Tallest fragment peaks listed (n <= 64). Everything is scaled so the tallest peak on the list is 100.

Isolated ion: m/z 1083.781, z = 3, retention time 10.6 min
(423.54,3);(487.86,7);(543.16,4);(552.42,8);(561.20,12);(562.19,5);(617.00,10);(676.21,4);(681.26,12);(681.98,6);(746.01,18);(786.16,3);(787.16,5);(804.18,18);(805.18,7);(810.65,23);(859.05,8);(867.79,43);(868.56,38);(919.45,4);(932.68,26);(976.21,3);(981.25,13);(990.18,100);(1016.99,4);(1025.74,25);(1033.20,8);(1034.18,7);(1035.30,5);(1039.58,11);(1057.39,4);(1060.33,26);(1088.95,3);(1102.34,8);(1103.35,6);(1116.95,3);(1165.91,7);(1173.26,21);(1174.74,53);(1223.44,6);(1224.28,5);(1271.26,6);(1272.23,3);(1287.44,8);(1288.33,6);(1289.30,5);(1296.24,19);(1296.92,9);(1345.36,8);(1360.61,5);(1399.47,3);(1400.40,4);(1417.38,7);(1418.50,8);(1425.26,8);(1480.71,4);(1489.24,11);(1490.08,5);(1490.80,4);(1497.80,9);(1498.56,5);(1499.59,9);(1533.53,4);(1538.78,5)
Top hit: (tmt)-EK(tmt)EEEEEEEDEDAS(ph)GGDQDQEER
How sure: 0.98
Theoretical neutral mass: 3248.3044 Da
Explained intensity: 75%
Cleavages seen: 16 of 22
Taxon: Mus musculus
Fragment matches:
mz,ion
561.20,y4
676.21,y5
804.18,y6
919.45,y7
976.21,y8
1033.20,y9
1271.26,y11
487.86,b4++
552.42,b5++
617.00,b6++
681.26,b7++
1490.80,b8
746.01,b8++
810.65,b9++
867.79,b10++
932.68,b11++
990.18,b12++
1025.74,b13++
1165.91,b16++
1223.44,b17++
1287.44,b18++
1345.36,b19++
543.16,y4-H2O
786.16,y6-H2O
787.16,y6-NH3
1102.34,y10-H3PO4
1173.26,y11-H3PO4
1417.38,y13-H3PO4
1060.33,b14-H3PO4++
1116.95,b16-H3PO4++
1174.74,b17-H3PO4++
1296.24,b19-H3PO4++
1489.24,b22-H3PO4++
981.25,b12-NH3++ or b12-H2O++
562.19,y4 13C
805.18,y6 13C
1272.23,y11 13C
1418.50,y13-H3PO4 13C

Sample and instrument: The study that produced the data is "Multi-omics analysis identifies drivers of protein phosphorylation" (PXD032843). Sample source (organism): Mus musculus. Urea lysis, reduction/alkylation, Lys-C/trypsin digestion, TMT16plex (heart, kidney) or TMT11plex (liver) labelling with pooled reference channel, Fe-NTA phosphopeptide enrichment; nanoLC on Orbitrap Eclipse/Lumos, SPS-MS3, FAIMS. Sample details: strain: Collaborative Cross strains (mixed in multiplex); material: liver; treatment: fasted 6 hours; extract: Fe-NTA phosphopeptide enrichment; multiplexed samples: male and female mice of 58 Collaborative Cross strains plus pooled reference. Peptides were generated by digestion with trypsin. MS/MS fragmentation: CID. Fragment tolerance: 0.5 m/z.